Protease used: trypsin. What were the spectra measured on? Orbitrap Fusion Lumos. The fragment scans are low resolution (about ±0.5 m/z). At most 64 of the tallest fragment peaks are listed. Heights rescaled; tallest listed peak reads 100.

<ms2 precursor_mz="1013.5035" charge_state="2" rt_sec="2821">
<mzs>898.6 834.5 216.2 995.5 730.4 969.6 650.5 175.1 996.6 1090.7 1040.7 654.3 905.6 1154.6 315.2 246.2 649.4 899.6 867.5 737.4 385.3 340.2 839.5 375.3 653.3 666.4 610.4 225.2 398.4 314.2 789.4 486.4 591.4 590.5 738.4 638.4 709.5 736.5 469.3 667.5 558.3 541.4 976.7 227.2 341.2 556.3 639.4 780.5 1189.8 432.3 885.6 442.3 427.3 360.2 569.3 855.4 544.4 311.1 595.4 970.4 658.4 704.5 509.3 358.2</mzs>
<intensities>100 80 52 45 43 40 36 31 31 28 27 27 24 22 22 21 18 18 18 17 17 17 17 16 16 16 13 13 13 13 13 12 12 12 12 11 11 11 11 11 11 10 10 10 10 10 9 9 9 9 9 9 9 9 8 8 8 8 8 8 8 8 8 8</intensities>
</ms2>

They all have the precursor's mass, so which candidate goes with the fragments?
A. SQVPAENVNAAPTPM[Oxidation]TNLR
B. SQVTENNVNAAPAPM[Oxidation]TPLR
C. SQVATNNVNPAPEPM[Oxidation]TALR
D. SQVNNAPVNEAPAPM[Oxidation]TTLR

(B)
Matched b and y ion counts: 7 for A, 11 for B, 6 for C and 6 for D.

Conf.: secure
Assignments: 898.6 -> y8 | 216.2 -> b2 | 730.4 -> y6 | 969.6 -> y9 | 175.1 -> y1 | 1040.7 -> y10 | 1154.6 -> y11 | 315.2 -> b3 | 899.6 -> y8 M+1 | 385.3 -> y3 | 486.4 -> y4 | 469.3 -> y4-NH3 | 855.4 -> b8-NH3 | 970.4 -> y9 M+1